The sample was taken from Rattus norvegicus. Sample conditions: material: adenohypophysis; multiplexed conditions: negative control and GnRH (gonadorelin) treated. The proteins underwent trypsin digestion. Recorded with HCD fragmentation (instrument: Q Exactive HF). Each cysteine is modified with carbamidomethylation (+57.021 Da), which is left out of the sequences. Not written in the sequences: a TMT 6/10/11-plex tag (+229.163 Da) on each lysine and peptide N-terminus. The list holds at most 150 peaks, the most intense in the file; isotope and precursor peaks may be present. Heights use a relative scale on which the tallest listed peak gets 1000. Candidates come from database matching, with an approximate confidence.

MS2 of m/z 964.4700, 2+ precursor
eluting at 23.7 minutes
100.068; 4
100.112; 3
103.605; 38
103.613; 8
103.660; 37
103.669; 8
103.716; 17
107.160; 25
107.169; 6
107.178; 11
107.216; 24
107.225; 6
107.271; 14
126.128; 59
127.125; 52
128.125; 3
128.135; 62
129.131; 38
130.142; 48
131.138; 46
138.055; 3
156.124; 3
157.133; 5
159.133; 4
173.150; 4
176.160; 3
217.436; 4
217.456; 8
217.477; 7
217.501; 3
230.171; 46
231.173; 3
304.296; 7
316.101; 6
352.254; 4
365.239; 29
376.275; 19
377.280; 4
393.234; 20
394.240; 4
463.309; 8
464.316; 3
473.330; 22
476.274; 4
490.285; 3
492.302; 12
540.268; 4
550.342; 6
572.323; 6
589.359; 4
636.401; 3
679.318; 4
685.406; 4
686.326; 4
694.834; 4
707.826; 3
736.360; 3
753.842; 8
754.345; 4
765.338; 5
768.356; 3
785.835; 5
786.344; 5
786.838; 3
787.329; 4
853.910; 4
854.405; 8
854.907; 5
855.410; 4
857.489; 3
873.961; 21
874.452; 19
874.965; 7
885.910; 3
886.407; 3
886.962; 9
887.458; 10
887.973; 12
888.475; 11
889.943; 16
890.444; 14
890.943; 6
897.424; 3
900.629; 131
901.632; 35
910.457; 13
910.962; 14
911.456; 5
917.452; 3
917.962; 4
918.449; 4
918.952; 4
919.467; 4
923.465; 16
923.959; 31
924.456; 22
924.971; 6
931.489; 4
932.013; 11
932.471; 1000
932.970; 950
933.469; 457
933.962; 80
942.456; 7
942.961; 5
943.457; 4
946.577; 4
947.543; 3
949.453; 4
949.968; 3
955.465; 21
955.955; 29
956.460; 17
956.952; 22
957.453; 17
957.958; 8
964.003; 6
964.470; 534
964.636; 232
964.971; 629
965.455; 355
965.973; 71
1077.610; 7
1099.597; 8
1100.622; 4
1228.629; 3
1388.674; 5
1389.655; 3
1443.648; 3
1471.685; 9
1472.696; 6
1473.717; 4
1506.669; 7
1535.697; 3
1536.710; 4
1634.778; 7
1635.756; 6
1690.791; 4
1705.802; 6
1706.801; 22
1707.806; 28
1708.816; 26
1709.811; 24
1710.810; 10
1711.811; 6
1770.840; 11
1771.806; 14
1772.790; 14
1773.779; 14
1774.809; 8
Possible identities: {"YM[Oxidation]CENQATISSK and a sodium ion in place of a proton (+21.982 Da), position not fixed by the fragments": "35%", "none of these": "65%"}
Measured neutral mass: 1926.925 Da
Ion assignments: 126.128 is reporter, 127.125 is reporter, 128.125 is reporter, 128.135 is reporter, 129.131 is reporter, 130.142 is reporter, 131.138 is reporter, 230.171 is whole tag, 231.173 is whole tag+i, 365.239 is a1, 376.275 is y1, 377.280 is y1+i, 393.234 is b1, 394.240 is b1+i, 463.309 is y2, 464.316 is y2+i, 476.274 is b2-CH4SO, 540.268 is b2, 550.342 is y3, 686.326 is y10-NH3^2, 694.834 is y10^2, 736.360 is y11-CH4SO^2, 768.356 is y11^2, 787.329 is b4-CH4SO, 932.471 is precursor-CH4SO^2, 932.970 is precursor-CH4SO^2+i, 933.469 is precursor-CH4SO^2+2i, 933.962 is precursor-CH4SO^2+3i, 955.465 is precursor-H2O^2, 955.955 is precursor-NH3^2, 956.460 is precursor-NH3^2+i, 964.470 is precursor^2, 964.971 is precursor^2+i, 1077.610 is y8, 1228.629 is y9, 1388.674 is y10, 1535.697 is y11, 1536.710 is y11+i